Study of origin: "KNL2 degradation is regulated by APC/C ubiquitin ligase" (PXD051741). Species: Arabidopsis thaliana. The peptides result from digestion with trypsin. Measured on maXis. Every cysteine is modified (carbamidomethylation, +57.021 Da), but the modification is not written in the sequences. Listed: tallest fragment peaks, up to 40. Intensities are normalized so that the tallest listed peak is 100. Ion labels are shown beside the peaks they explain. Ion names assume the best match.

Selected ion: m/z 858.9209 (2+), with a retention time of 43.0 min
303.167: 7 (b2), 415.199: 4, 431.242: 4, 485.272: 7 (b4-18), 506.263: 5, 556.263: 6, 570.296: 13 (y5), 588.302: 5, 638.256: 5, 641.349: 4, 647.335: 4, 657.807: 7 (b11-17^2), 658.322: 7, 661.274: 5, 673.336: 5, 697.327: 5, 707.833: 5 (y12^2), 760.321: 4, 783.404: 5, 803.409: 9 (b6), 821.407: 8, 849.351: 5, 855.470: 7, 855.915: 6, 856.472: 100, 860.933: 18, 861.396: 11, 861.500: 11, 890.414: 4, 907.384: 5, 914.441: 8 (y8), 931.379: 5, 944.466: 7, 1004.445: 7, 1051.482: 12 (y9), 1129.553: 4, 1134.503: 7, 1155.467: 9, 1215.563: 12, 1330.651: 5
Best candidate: [+26.0157]-YLVTYHSQEPSNPR
Reliability: speculative